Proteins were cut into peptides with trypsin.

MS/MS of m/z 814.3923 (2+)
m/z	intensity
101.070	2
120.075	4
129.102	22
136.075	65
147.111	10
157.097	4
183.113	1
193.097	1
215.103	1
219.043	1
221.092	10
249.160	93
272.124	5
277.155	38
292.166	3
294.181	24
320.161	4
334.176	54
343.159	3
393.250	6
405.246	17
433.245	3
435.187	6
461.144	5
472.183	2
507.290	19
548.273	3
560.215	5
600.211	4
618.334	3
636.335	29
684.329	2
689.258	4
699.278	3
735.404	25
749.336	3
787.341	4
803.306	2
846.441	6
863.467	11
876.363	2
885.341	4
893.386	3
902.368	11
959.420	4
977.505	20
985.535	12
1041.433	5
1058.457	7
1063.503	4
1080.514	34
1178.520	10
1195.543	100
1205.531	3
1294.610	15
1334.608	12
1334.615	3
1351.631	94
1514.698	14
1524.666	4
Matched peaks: {"y1 +K": 147.111, "y2 +F": 294.181, "y3 +V": 393.250, "y4 +N": 507.290, "y5 +E": 636.335, "y6 +V": 735.404, "y7 +Q": 863.467, "y8 +N": 977.505, "y9 +C": 1080.514, "y10 +D": 1195.543, "y11 +V": 1294.610, "y12 +G": 1351.631, "y13 +Y": 1514.698, "b2 +LY": 277.155, "b3 +G": 334.176, "b4 +V": 433.245, "b5 +D": 548.273, "b8 +CNQ": 893.386, "b12": 1334.608, "y1-H2O": 129.102, "y7-NH3": 846.441, "y10-NH3": 1178.520, "y13-NH3++": 749.336, "b8-NH3": 876.363, "a2": 249.160, "internal-GV": 157.097, "internal-YG-CO": 193.097, "internal-VD": 215.103, "internal-DC": 219.043, "internal-YG": 221.092, "internal-GVD": 272.124, "internal-YGV": 320.161, "internal-VEN": 343.159, "internal-YGVD": 435.187, "internal-DCNQ": 461.144, "imm. Q": 101.070, "imm. Y": 136.075}
Proposed sequence: LYGVDCNQVENVFK 0.99
Elemental formula: C72H110N18O23S; Calculated monoisotopic mass: 1626.7712 Da; Precursor mass error: -0.7 ppm; Share of listed intensity explained: 87%; Backbone bonds with an ion: 13 of 13; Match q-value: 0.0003